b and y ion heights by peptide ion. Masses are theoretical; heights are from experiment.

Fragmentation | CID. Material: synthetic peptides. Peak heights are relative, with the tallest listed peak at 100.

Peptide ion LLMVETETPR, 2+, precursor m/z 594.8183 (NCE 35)
175.119	6	y1+
227.175	25	b2+
272.172	14	y2+
302.158	1	y5++
358.216	26	b3+
366.680	2	y6++
373.219	32	y3+
416.214	6	y7++
457.284	24	b4+
481.734	47	y8++
502.262	20	y4+
538.276	100	y9++
586.327	70	b5+
603.310	26	y5+
687.375	10	b6+
732.352	74	y6+
816.417	20	b7+
831.421	48	y7+
917.465	19	b8+
962.461	82	y8+
1014.518	3	b9+
1075.545	7	y9+

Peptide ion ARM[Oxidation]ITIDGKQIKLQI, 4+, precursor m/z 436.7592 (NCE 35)
132.102	3	y1+
188.094	2	b3++
228.146	2	b2+
244.636	4	b4++
251.173	1	y4++
260.160	1	y2+
290.864	1	y7+++
295.160	89	b5++
307.715	1	y5++
309.871	1	y8+++
348.213	3	y9+++
351.702	17	b6++
371.745	7	y6++
373.245	2	y3+
375.181	7	b3+
377.538	2	b10+++
385.908	30	y10+++
409.215	20	b7++
415.232	5	b11+++
419.591	10	y11+++
457.285	2	y12+++
457.931	2	b12+++
464.303	16	y8++
488.265	12	b4+
495.625	4	b13+++
501.340	4	y4+
506.297	1	y13+++
521.816	79	y9++
558.331	1	y14+++
565.803	2	b10++
578.358	100	y10++
589.313	22	b5+
614.424	4	y5+
622.345	12	b11++
628.882	34	y11++
685.424	2	y12++
686.392	1	b12++
702.397	2	b6+
742.482	8	y6+
806.964	1	b14++
817.424	1	b7+
874.445	1	b8+
1002.540	1	b9+

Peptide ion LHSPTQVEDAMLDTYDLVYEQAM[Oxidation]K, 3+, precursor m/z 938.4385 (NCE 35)
294.148	2	y2+
338.182	2	b3+
365.185	6	y3+
393.179	1	y6++
435.235	1	b4+
493.244	21	y4+
499.255	1	y8++
536.283	1	b5+
605.282	4	b11++
622.286	39	y5+
638.300	5	y10++
661.824	7	b12++
664.341	5	b6+
688.824	3	y11++
719.338	5	b13++
763.410	8	b7+
769.861	12	b14++
785.350	100	y6+
802.879	9	y13++
851.393	28	b15++
868.400	4	y14++
884.418	61	y7+
908.907	31	b16++
961.432	3	y16++
965.449	17	b17++
997.502	28	y8+
1007.479	3	b9+
1014.983	96	b18++
1075.487	1	y18++
1096.514	26	b19++
1112.529	42	y9+
1139.516	1	y19++
1190.040	4	y20++
1209.557	13	b11+
1225.065	12	b21++
1238.567	4	y21++
1260.584	17	b22++
1275.593	10	y10+
1322.641	5	b12+
1334.101	29	b23++
1350.612	1	y23++
1376.640	5	y11+
1437.668	6	b13+
1491.667	4	y12+
1538.716	1	b14+
1604.751	5	y13+
1701.779	1	b15+
1735.792	1	y14+

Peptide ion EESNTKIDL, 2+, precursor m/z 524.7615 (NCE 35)
247.129	100	y2+
259.092	12	b2+
295.181	1	y5++
345.159	1	b6++
346.124	1	b3+
352.203	1	y6++
360.213	23	y3+
395.719	16	y7++
401.701	2	b7++
459.214	36	b8++
460.167	4	b4+
460.240	4	y8++
488.308	76	y4+
561.215	3	b5+
589.356	35	y5+
689.310	8	b6+
703.398	12	y6+
790.430	42	y7+
802.394	23	b7+
917.421	14	b8+
919.473	1	y8+

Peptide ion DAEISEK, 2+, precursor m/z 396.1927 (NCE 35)
147.113	9	y1+
187.071	43	b2+
276.155	4	y2+
303.161	4	y5++
316.114	28	b3+
338.679	28	y6++
363.187	41	y3+
429.198	13	b4+
476.271	69	y4+
516.230	6	b5+
605.314	100	y5+
645.273	7	b6+
676.351	1	y6+

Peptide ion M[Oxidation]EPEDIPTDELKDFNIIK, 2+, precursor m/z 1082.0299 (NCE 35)
373.281	1	y3+
374.138	2	b3+
487.324	2	y4+
503.181	2	b4+
560.324	1	y9++
617.838	14	y10++
618.208	14	b5+
634.392	11	y5+
668.361	2	y11++
716.888	2	y12++
731.292	27	b6+
749.419	8	y6+
765.337	1	b13++
773.430	8	y13++
828.344	1	b7+
830.943	3	y14++
838.872	1	b14++
877.514	6	y7+
929.392	3	b8+
943.991	100	y16++
952.435	9	b16++
990.598	5	y8+
1008.512	3	y17++
1008.977	9	b17++
1044.419	7	b9+
1119.641	13	y9+
1173.462	8	b10+
1234.668	3	y10+
1286.546	10	b11+
1335.715	2	y11+
1414.641	7	b12+
1432.768	87	y12+
1529.668	7	b13+
1545.852	18	y13+
1660.879	3	y14+
1676.736	1	b14+
1790.779	2	b15+
1886.975	1	y16+
1903.863	2	b16+

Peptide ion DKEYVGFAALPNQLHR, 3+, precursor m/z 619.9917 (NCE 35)
175.119	1	y1+
187.090	1	b3++
213.135	1	y3++
244.129	4	b2+
268.621	1	b4++
277.164	1	y4++
312.178	6	y2+
318.155	1	b5++
334.185	1	y5++
373.172	6	b3+
382.712	39	y6++
420.200	1	b7++
425.262	4	y3+
439.254	10	y7++
455.719	6	b8++
474.772	2	y8++
491.237	9	b9++
510.291	4	y9++
536.235	5	b4+
547.779	3	b10++
553.320	4	y4+
596.306	2	b11++
612.336	20	y11++
635.304	6	b5+
653.327	1	b12++
661.870	14	y12++
667.363	7	y5+
692.325	2	b6+
717.357	1	b13++
743.402	32	y13++
764.416	100	y6+
773.899	1	b14++
807.923	57	y14++
839.393	4	b7+
842.428	8	b15++
871.970	1	y15++
877.500	7	y7+
910.430	5	b8+
948.537	5	y8+
981.468	26	b9+
1019.574	2	y9+
1094.552	13	b10+
1223.664	1	y11+
1305.647	1	b12+
1433.706	1	b13+
1546.790	1	b14+

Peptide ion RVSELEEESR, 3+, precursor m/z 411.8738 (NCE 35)
172.108	1	b3++
175.119	11	y1+
196.100	1	y3++
236.629	2	b4++
256.177	4	b2+
260.622	17	y4++
262.151	23	y2+
293.171	29	b5++
325.143	30	y5++
357.693	100	b6++
381.685	9	y6++
391.194	47	y3+
422.214	25	b7++
446.206	1	y7++
472.251	65	b4+
486.735	16	b8++
489.722	2	y8++
520.236	94	y4+
530.251	9	b9++
539.257	1	y9++
585.336	59	b5+
649.279	25	y5+
714.378	22	b6+
762.363	1	y6+
843.421	2	b7+
972.463	1	b8+

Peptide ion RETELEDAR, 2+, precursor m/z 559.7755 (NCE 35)
175.119	8	y1+
246.156	57	y2+
286.151	1	b2+
302.158	1	y5++
315.166	1	b5++
361.183	4	y3+
366.680	1	y6++
387.199	1	b3+
417.204	1	y7++
437.201	2	b7++
472.720	6	b8++
481.725	3	y8++
490.226	1	y4+
516.241	9	b4+
603.310	3	y5+
629.325	2	b5+
732.352	2	y6+
758.368	4	b6+
833.400	2	y7+
873.395	100	b7+
944.432	13	b8+
962.443	8	y8+

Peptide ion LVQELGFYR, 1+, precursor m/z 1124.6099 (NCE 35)
338.182	2	y2+
341.218	2	b3+
470.261	8	b4+
485.251	6	y3+
542.272	14	y4+
583.345	6	b5+
640.366	6	b6+
655.356	100	y5+
784.399	10	y6+
787.435	8	b7+
912.457	4	y7+
950.498	6	b8+
1011.526	5	y8+